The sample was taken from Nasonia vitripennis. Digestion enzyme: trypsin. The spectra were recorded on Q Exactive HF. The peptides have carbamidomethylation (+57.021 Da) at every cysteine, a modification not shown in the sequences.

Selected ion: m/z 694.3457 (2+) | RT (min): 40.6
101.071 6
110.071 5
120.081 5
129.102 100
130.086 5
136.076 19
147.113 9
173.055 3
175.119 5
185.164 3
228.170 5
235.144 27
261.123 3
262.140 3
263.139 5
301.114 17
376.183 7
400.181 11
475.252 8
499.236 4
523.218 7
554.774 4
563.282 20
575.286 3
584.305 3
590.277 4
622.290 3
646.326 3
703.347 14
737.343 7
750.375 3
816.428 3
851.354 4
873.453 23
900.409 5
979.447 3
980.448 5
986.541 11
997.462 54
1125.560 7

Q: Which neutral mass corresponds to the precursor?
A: Result 1386.677 Da; calc: (m/z − 1.00728) × 2.

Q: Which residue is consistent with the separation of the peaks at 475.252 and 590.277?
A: Here the gap is 115.025, a match for aspartate (D) with its residue mass of 115.027.

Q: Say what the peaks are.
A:
147.11 y1
262.14 y2
376.18 y3
475.25 y4
590.28 y5
737.34 y6
900.41 y7
997.46 y8
499.24 y8^2+
1125.56 y9
563.28 y9^2+
263.14 b2
129.10 y1-H2O
130.09 y1-NH3
979.45 y8-H2O
554.77 b9-H2O^2+
235.14 a2
228.17 internal VK
261.12 internal PY
523.22 internal PYFD
622.29 internal PYFDV
120.08 F immonium
136.08 Y immonium

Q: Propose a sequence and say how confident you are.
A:
1. YVKPYFDVNDK (confidence 0.99)
Probably co-isolated: DGQVIGIGAGQQSR/2 at m/z 693.36, with b2 173.06, y1 175.12, b3 301.11, b4 400.18, y5 575.29, y6 646.33, y7 703.35, y8 816.43, y9 873.45, y10 986.54